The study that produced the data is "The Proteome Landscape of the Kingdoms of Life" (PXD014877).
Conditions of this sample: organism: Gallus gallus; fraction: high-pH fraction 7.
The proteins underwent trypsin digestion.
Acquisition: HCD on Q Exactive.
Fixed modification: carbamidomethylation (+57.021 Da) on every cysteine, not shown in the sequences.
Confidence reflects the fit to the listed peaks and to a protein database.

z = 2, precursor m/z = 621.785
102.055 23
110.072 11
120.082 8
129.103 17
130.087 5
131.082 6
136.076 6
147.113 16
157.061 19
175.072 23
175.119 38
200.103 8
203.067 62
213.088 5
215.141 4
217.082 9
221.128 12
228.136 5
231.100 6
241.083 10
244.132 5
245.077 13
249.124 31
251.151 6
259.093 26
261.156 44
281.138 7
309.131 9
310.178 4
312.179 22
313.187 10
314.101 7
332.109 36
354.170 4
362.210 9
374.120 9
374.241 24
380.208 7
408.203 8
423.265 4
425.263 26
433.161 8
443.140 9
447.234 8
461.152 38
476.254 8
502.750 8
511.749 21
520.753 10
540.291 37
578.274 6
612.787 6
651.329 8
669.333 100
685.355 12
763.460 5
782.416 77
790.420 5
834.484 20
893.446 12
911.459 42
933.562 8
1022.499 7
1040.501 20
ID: SDEEIEDLHR
Reliability: 99%
Monoisotopic mass: 1241.5524 Da
Share of listed intensity explained: 66%
Cleavages seen: 9 of 9
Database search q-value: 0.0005
Protein match: Epoxide hydrolase 1 (EPHX1L, E1C7F4)
Protein positions: 84-93
Taxon: Gallus gallus
Termini: one end was not made by the enzyme
Peaks accounted for:
102.055,imm. E
110.072,imm. H
175.072,a2
175.119,y1
203.067,b2
217.082,DE-CO internal
231.100,EE-CO internal
241.083,EE-H2O internal
245.077,DE internal
251.151,LH internal
259.093,EE internal
312.179,y2
314.101,b3-H2O
332.109,b3
374.120,DEE internal
425.263,y3
443.140,b4-H2O
461.152,b4
511.749,y8-H2O^2
520.753,y8^2
540.291,y4
578.274,y9^2
651.329,y5-H2O
669.333,y5
782.416,y6
893.446,y7-H2O
911.459,y7
1022.499,y8-H2O
1040.501,y8